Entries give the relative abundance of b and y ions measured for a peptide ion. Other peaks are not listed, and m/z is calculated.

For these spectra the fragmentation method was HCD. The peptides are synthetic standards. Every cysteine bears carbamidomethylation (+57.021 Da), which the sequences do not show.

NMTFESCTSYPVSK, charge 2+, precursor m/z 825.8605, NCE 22
(430.266 999) (y4) | (1028.472 635) (y9) | (1405.630 613) (y12) | (1304.583 607) (y11) | (1157.514 505) (y10) | (246.091 496) (b2) |
(941.440 240) (y8) | (347.138 236) (b3) | (234.145 225) (y2) | (703.319 200) (y12^2) | (593.329 170) (y5) | (680.361 152) (y6) |
(781.409 150) (y7) | (623.249 135) (b5) | (1221.455 119) (b10) | (768.839 79) (y13^2) | (494.207 72) (b4) | (147.113 41) (y1) |
(1058.392 40) (b9) | (1417.576 33) (b12) | (710.281 33) (b6) | (579.261 22) (y10^2)

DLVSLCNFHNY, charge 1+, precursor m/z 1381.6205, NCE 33
(433.183 999) (y3) | (1086.504 296) (b9) | (949.445 269) (b8) | (854.325 254) (y6) | (580.251 239) (y4) | (328.187 212) (b3) |
(229.118 202) (b2) | (1200.547 175) (b10) | (415.219 167) (b4) | (1054.441 162) (y8) | (694.294 156) (y5) | (296.124 131) (y2) |
(528.303 86) (b5) | (967.409 84) (y7) | (688.333 77) (b6) | (802.376 54) (b7) | (1153.510 36) (y9)

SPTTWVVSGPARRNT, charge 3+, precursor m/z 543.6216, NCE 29
(722.886 999) (y13^2) | (621.839 946) (y11^2) | (672.363 855) (y12^2) | (528.799 554) (y10^2) | (479.265 265) (y9^2) | (185.092 229) (b2) |
(771.404 69) (b7) | (771.413 69) (y14^2) | (771.422 69) (y7) | (429.731 65) (y8^2) | (387.187 47) (b4) | (286.140 45) (b3) |
(386.215 24) (y7^2) | (120.066 13) (y1) | (573.267 13) (b5) | (858.454 5) (y8) | (357.704 5) (y6^2) | (390.210 5) (y3)

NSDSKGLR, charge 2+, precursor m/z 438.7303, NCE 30
(675.378 999) (y6) | (381.709 963) (y7^2) | (560.352 960) (y5) | (345.224 795) (y3) | (175.119 734) (y1) | (762.410 626) (y7) |
(338.193 441) (y6^2) | (202.082 363) (b2) | (473.319 351) (y4) | (280.679 308) (y5^2) | (288.203 247) (y2) | (317.109 73) (b3)

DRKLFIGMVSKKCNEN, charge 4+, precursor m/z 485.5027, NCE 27
(583.768 999) (y10^2) | (133.061 560) (y1) | (640.310 299) (y11^2) | (602.983 283) (b15^3) | (387.237 240) (b6^2) | (330.695 201) (b5^2) |
(660.383 180) (b5) | (513.314 148) (b4) | (400.230 128) (b3) | (555.258 124) (y9^2) | (530.802 116) (b9^2) | (415.748 105) (b7^2) |
(489.737 102) (y8^2) | (559.969 92) (b14^3) | (713.844 90) (y12^2) | (257.161 73) (b4^2) | (440.203 67) (y7^2) | (664.272 57) (y5) |
(521.955 49) (b13^3) | (879.399 45) (y7) | (574.318 37) (b10^2) | (536.177 28) (y4) | (272.135 19) (b2)

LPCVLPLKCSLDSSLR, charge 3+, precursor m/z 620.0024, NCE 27
(638.340 999) (y11^2) | (824.431 813) (y14^2) | (694.882 612) (y12^2) | (577.294 393) (y5) | (470.243 380) (b4) | (937.441 372) (y8) |
(583.327 343) (b5) | (744.416 333) (y13^2) | (872.958 330) (y15^2) | (777.410 318) (y7) | (462.267 275) (y4) | (211.144 231) (b2) |
(533.271 201) (y9^2) | (371.175 189) (b3) | (469.224 187) (y8^2) | (690.378 182) (y6) | (793.464 160) (b7) | (680.380 115) (b6) |
(541.298 80) (b9^2) | (175.119 60) (y1) | (1275.673 59) (y11) | (698.870 58) (b12^2) | (584.815 47) (b10^2) | (1065.536 47) (y9) |
(921.559 43) (b8) | (589.814 36) (y10^2) | (375.235 36) (y3) | (288.203 15) (y2) | (641.357 13) (b11^2) | (461.283 11) (b8^2) |
(1178.620 11) (y10) | (345.693 10) (y6^2) | (1388.757 9) (y12) | (1168.622 8) (b10) | (785.902 5) (b14^2) | (742.386 4) (b13^2) |
(389.209 4) (y7^2)